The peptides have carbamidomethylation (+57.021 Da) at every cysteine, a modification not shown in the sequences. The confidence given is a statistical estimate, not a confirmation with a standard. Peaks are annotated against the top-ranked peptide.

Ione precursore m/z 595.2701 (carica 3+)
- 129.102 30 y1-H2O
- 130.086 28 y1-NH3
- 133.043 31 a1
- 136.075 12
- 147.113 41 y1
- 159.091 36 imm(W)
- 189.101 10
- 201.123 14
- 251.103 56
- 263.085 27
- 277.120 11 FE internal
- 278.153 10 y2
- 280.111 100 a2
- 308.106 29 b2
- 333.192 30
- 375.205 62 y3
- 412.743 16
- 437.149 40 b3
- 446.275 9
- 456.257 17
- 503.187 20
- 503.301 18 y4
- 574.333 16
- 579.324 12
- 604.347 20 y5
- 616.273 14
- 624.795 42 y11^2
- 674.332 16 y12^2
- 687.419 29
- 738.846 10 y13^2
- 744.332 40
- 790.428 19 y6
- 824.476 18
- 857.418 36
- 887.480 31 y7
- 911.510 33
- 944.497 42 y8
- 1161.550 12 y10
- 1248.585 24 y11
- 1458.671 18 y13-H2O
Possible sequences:
1) CFEVSGCGPWTKPMK (prob. 99%)
Chemical formula: C78H118N20O22S3
Cleavages seen: 12 of 14
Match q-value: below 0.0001
Precursor neutral mass: 1782.788 Da
Residues the ladder does not order: C1-F2, G6-C7
Looks chimeric with: DYSHIQIWK [z=2] - y2 333.192, y3 446.275, b4 503.187, y4 574.333, b5 616.273, y5 687.419, b6 744.332, y6 824.476, b7 857.418, y7 911.510

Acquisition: Source species: Sordaria macrospora. Experimental condition: strain: R19027 (wild type); genotype: wild type; genome: PRJNA391581; material: mycelium; time: 7 days; medium: BMM liquid medium; method: trypsin digestion, pH 8. Proteolytic enzyme: trypsin.